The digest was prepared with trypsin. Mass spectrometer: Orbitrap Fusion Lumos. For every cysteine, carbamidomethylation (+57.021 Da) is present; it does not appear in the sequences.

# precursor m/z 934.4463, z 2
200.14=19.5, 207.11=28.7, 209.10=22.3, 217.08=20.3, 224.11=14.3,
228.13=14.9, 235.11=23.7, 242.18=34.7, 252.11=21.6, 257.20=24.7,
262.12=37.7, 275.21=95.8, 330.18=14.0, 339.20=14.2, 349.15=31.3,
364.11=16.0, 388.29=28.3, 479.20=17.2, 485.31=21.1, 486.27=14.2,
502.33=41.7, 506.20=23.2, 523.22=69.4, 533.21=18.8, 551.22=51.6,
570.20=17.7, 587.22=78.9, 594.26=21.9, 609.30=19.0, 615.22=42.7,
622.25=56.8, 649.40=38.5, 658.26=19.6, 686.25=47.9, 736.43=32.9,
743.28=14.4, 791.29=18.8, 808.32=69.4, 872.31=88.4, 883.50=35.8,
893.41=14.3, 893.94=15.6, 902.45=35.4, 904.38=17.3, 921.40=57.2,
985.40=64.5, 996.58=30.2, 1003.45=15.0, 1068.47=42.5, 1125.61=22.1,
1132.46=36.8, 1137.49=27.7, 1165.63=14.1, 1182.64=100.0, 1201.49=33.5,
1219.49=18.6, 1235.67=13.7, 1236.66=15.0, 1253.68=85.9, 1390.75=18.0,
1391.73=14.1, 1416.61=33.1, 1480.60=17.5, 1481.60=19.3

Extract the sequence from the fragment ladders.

Taking the precursor at m/z 934.4463 with its charge of 2+, we get a neutral mass of 1866.878 Da.

Take water plus a proton (19.018) as the start and read the y series from the C-terminus:
y2 275.21: +256.19 = possibly K + K
y3 388.29: +113.08 = L/I
y4 502.33: +114.04 = N
y5 649.40: +147.07 = F
y6 736.43: +87.03 = S
y7 883.50: +147.07 = F
y8 996.58: +113.08 = L/I
y? 1182.64: +186.06 = possibly W, or A + D, or E + G
y? 1253.68: +71.04 = A
y? 1390.75: +137.07 = H
Step from the last y ion to MH+: 477.14 = unidentified residues

Starting from a proton (1.007), the b series reads from the N-terminus:
b2 217.08: +216.07 = possibly D + T, or E + S
b3 364.11: +147.03 = M(+15.99)
b5 615.22: +251.11 = possibly H + N
b6 686.25: +71.03 = A
b7 743.28: +57.03 = G
b8 872.31: +129.03 = E
b9 985.40: +113.09 = L/I
b10 1132.46: +147.06 = F
b11 1219.49: +87.03 = S
b13 1480.60: +261.11 = possibly F + N
From the final b ion to the full peptide (MH+, water subtracted): 369.27 = unidentified residues

The complement of y 1390.75 lies 114.03 from b 364.11: N

These singly charged ions give only part of the sequence: {216.07}M[Oxidation]NHAGELFSFNL{256.19}. Leu and Ile weigh the same, so both are written L.

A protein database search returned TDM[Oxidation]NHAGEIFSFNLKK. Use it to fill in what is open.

216.07 Da is TD, whose residues add up to 216.075.
256.19 Da is KK, whose residues add up to 256.190.
Calculated mass 1866.893 Da; observed 1866.878 Da.

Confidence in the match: secure
Fragment ions: 200.14: int. NL-CO, 207.11: int. FS-CO, 209.10: int. HA, 217.08: b2, 224.11: int. NH-CO, 228.13: int. NL, 235.11: int. FS, 242.18: int. LK, 252.11: int. NH, 257.20: y2-H2O, 262.12: int. FN, 275.21: y2, 349.15: int. SFN, 364.11: b3, 388.29: y3, 485.31: y4-NH3, 502.33: y4, 551.22: b5-CH4SO, 587.22: a5, 615.22: b5, 622.25: b6-CH4SO, 649.40: y5, 658.26: a6, 686.25: b6, 736.43: y6, 743.28: b7, 808.32: b8-CH4SO, 872.31: b8, 883.50: y7, 902.45: prec-CH4SO(2+), 921.40: b9-CH4SO, 985.40: b9, 996.58: y8, 1068.47: b10-CH4SO, 1132.46: b10, 1165.63: y10-NH3, 1182.64: y10, 1201.49: b11-H2O, 1219.49: b11, 1235.67: y11-H2O, 1236.66: y11-NH3, 1253.68: y11, 1390.75: y12, 1416.61: b13-CH4SO, 1480.60: b13, 1481.60: b13 13C